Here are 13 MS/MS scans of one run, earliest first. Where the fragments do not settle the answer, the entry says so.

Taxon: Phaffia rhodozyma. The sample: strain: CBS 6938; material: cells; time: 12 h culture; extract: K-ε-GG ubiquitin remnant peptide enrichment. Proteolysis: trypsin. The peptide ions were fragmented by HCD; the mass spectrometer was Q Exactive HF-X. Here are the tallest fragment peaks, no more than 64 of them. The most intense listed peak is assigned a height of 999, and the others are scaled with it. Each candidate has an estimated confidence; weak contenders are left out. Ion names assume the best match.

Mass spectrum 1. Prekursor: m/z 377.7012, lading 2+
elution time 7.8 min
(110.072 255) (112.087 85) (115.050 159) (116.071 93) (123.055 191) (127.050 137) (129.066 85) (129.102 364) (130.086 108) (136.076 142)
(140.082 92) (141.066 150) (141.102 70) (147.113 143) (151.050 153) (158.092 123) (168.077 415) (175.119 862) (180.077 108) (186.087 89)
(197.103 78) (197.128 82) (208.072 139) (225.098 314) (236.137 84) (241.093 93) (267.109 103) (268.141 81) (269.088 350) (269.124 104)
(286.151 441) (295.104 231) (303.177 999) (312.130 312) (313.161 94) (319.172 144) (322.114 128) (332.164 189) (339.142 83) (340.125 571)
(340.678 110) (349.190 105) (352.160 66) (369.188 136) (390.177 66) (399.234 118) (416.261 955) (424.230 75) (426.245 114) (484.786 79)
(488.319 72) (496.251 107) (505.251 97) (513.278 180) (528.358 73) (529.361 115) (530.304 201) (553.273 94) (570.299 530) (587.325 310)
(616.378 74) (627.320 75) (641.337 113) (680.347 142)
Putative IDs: unknown

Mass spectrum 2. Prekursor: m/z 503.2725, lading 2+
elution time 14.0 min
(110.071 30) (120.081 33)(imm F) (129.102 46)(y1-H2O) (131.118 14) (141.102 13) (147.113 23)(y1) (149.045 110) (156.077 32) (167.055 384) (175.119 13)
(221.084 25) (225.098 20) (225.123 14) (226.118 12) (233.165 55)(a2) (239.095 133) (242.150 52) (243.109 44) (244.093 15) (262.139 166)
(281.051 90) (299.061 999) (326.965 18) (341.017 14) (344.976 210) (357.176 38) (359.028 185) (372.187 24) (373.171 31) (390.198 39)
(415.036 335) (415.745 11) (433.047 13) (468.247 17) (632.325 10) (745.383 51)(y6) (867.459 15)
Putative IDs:
1. FISGDK(+114.04)PK [about even]

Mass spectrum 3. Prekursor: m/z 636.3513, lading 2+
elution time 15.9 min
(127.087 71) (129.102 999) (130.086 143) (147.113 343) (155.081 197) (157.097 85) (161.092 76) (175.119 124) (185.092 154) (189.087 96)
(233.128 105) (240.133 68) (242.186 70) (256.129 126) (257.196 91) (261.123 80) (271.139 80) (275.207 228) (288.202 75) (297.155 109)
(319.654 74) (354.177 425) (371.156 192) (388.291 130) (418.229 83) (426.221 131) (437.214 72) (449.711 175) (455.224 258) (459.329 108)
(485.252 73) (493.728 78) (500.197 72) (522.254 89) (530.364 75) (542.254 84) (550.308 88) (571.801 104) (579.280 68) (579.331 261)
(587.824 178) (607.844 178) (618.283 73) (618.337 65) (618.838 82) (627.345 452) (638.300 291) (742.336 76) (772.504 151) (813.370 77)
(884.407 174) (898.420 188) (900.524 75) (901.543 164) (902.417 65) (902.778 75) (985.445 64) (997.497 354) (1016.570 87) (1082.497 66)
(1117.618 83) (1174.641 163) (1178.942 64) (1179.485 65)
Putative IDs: unknown

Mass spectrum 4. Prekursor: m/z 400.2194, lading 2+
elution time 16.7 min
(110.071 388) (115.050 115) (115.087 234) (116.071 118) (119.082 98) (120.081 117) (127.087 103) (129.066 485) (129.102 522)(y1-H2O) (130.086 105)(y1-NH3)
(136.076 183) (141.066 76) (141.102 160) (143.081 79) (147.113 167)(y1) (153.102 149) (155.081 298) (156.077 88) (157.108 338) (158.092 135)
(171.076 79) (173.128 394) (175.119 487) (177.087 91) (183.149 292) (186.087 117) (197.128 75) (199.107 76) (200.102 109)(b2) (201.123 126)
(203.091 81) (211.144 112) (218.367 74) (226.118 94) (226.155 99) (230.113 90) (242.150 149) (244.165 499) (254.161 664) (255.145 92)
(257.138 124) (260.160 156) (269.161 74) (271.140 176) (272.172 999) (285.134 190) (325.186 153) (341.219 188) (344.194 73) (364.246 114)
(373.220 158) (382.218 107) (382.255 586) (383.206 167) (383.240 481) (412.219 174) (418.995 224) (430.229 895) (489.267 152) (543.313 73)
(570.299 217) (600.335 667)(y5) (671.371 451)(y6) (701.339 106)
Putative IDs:
1. QALNPEK [less likely]

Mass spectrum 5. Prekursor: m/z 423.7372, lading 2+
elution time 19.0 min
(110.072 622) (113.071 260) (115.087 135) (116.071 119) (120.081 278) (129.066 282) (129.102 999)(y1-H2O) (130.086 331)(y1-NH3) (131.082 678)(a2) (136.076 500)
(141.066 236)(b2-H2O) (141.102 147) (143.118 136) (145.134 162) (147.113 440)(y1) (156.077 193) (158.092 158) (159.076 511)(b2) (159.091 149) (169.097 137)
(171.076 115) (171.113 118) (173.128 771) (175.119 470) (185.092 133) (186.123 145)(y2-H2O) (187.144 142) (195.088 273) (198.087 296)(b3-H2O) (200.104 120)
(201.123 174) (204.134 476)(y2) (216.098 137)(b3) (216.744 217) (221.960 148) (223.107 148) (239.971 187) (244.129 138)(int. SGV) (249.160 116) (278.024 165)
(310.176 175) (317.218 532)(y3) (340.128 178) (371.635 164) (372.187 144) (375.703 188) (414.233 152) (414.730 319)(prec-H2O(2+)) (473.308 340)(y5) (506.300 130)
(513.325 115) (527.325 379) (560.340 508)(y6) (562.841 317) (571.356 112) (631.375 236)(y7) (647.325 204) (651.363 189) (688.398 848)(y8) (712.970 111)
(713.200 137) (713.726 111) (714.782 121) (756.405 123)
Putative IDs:
1. GTGASGVLGK [almost certain]
Precursor mass error: -1.0 ppm
Intensity explained: 43%
Taxon: Phaffia rhodozyma

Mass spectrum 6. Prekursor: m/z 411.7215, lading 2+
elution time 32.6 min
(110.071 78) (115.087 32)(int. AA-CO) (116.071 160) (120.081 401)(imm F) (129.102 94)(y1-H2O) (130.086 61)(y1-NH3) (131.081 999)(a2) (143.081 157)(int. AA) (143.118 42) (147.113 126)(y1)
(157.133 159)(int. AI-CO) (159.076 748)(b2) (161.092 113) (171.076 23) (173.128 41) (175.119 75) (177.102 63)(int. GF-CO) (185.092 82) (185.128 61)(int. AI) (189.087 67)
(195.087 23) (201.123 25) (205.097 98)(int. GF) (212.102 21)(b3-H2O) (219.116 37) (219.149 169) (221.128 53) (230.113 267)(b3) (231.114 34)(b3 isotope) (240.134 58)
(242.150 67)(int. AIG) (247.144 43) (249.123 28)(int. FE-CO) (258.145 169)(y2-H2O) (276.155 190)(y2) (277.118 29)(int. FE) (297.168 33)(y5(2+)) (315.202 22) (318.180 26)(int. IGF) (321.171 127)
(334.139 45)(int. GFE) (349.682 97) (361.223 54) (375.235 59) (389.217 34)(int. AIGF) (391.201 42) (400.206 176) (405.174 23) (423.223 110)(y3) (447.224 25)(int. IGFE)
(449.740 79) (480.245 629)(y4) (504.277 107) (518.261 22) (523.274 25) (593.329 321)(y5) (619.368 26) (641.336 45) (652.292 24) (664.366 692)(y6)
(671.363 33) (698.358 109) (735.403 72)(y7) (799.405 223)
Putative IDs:
1. SAAIGFEK [almost certain]
Precursor mass error: +0.2 ppm
Intensity explained: 71%
Taxon: Phaffia rhodozyma

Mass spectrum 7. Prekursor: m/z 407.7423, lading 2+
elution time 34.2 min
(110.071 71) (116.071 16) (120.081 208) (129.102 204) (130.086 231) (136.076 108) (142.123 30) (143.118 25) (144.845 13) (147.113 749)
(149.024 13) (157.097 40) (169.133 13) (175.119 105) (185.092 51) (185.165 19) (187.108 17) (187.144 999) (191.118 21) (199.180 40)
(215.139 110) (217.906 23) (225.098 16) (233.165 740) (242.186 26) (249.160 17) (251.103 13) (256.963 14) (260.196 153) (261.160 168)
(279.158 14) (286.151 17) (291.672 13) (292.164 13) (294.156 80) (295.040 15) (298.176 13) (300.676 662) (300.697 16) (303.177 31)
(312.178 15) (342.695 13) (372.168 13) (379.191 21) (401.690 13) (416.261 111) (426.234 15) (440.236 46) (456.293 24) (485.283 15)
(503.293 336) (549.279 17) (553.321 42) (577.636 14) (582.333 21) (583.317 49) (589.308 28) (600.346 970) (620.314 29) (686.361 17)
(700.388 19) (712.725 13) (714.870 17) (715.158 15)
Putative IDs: no confident match

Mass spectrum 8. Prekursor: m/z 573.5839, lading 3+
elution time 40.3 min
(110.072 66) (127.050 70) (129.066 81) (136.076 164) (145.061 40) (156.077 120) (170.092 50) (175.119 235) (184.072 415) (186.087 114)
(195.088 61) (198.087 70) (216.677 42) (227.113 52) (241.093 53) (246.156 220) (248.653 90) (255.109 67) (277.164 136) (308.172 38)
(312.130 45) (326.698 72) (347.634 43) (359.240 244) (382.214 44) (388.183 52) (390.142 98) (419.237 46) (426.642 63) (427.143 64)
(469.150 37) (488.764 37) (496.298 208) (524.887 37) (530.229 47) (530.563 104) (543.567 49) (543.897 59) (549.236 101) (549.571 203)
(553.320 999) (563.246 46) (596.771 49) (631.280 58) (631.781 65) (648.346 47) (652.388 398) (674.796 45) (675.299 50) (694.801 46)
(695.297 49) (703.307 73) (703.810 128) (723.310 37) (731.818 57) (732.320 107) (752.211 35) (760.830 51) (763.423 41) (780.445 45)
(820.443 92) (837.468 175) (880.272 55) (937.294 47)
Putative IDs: unknown

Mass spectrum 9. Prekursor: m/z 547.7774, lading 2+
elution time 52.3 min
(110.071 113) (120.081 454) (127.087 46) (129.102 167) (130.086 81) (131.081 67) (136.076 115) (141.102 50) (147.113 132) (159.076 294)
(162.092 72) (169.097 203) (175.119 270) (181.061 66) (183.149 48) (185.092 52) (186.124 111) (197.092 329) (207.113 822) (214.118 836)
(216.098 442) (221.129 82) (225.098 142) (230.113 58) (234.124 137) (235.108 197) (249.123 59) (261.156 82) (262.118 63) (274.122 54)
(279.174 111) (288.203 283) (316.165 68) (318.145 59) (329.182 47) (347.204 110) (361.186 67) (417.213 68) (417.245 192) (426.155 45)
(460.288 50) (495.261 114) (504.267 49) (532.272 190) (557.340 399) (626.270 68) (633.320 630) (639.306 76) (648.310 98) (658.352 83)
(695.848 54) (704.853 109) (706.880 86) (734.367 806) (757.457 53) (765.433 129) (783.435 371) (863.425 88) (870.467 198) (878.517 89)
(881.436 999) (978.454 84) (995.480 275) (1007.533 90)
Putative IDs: no peptide assigned
Several fragments fit a peptide of similar m/z: SFLC(+57.02)QHSPEPIATR [z=3] - y1 175.119, b2 235.108, y3 347.204, y4 460.288, y5 557.340, y7 783.435, y8 870.467, y9 1007.533

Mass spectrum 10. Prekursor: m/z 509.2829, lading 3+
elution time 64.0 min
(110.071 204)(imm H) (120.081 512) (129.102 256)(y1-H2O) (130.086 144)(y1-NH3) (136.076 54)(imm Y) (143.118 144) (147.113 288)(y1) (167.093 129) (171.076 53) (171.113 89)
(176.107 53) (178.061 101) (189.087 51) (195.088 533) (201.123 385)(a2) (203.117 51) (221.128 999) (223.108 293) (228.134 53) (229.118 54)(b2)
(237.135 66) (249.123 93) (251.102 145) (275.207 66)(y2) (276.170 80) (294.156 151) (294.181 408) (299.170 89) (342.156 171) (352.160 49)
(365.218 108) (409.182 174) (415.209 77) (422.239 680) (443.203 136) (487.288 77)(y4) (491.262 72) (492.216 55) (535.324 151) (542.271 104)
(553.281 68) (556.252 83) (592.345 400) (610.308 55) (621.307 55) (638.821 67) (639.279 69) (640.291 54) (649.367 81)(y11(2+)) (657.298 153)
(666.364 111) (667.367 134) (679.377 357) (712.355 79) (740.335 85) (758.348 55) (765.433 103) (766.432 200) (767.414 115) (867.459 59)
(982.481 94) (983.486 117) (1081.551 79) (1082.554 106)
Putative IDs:
1. DIGIQYVHIPDKK [about even]
Apparently also in the isolation window: TFGHVDTSSGLGAFK [z=3] - b2 249.123, y2 294.181, y3 365.218, y4 422.239, b4 443.203, y5 535.324, b5 542.271, y6 592.345, b6 657.298, y7 679.377, b7 758.348, y9 867.459, y10 982.481, y11 1081.551

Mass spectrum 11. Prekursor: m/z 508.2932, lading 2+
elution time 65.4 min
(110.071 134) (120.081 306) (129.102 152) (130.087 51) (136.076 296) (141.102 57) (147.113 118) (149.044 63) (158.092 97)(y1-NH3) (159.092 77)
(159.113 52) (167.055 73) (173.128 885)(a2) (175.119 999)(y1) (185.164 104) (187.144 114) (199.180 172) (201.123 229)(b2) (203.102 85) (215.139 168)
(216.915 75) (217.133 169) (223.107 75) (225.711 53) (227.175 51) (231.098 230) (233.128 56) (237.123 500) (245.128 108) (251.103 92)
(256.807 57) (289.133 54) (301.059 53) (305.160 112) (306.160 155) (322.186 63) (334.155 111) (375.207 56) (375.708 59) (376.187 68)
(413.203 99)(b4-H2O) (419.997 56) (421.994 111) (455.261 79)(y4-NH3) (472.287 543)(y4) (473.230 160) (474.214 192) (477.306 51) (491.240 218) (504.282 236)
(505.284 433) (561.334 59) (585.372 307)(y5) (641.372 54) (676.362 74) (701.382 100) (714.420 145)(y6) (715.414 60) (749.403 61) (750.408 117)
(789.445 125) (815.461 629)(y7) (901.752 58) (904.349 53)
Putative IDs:
1. SITELPSLR [highly likely]
Precursor mass error: +0.9 ppm
Intensity explained: 38%
Taxon: Phaffia rhodozyma

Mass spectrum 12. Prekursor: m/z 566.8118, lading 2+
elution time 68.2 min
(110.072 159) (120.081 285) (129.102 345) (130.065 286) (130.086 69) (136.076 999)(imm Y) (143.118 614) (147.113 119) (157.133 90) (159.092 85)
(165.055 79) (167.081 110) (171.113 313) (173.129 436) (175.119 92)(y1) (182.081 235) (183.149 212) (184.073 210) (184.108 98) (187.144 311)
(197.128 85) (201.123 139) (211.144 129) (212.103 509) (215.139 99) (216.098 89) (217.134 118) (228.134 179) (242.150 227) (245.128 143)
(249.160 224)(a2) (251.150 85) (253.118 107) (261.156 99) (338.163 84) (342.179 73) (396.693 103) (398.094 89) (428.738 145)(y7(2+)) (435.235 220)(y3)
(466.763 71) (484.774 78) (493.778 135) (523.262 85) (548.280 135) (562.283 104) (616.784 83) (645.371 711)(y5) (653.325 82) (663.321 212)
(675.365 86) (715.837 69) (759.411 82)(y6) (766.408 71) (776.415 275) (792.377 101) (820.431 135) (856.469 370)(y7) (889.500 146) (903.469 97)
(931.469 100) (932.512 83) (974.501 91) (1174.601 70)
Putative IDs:
1. YLPNPIPYR [highly likely]
Precursor mass error: +1.2 ppm
Intensity explained: 25%
Taxon: Phaffia rhodozyma

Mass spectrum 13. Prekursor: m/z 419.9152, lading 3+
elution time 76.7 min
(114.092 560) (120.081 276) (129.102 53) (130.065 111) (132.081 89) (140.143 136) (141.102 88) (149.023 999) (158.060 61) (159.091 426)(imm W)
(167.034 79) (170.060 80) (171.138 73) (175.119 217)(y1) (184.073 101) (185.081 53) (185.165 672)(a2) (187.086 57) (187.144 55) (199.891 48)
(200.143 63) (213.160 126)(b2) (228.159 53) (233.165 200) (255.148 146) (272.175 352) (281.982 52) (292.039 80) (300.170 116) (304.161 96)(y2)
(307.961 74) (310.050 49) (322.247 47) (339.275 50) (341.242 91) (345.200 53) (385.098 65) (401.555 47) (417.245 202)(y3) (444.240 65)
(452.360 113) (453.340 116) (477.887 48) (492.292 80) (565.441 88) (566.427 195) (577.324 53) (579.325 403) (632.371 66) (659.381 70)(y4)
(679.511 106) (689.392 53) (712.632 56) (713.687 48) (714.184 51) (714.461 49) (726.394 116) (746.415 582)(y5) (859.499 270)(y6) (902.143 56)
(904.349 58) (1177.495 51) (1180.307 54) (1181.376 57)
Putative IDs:
1. VIWLSK(+114.04)LER [almost certain]
Precursor mass error: -0.3 ppm
Intensity explained: 29%
Taxon: Phaffia rhodozyma